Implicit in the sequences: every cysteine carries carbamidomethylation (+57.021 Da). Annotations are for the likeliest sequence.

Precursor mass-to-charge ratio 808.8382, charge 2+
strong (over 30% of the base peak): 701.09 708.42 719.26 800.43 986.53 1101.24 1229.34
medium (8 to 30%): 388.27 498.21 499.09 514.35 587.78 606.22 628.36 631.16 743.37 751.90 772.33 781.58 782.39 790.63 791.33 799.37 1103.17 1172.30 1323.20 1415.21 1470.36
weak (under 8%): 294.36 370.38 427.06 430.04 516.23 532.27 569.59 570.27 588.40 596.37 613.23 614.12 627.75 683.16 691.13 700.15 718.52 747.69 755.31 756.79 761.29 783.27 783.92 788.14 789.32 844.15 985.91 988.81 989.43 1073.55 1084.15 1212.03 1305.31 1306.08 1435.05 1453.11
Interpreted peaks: y4 = 514.35, y5 +N = 628.36, y6 +D = 743.37, y8 +WG = 986.53, y9 +D = 1101.24, y10 +A = 1172.30, y11 +G = 1229.34, y12 +W = 1415.21, y12(2+) = 708.42, y13(2+) +S = 751.90, b3 +NSW = 388.27, b5 +GA = 516.23, b6 +D = 631.16, b9 +WGD = 989.43, b10 +N = 1103.17, b12 +GY = 1323.20, b13 +F = 1470.36, y11-H2O(2+) = 606.22, b4-H2O = 427.06, b5-H2O = 498.21, b6-H2O = 613.23, b12-H2O = 1305.31
Match: NSWGADWGDNGYFK
Conf.: 99%
Error: -4.5 ppm
Explained intensity: 58%
Backbone bonds with an ion: 11 of 13

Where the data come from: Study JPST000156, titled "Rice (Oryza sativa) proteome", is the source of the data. The sample was sourced from Oryza sativa. Recorded for this sample: material: undifferentiated cultured cells; extract: tryptic digest; fraction: IEF fraction 1. The peptides come from proteins digested with trypsin. Measurements were performed with LTQ Orbitrap as the instrument. Fragment tolerance: 0.5 m/z.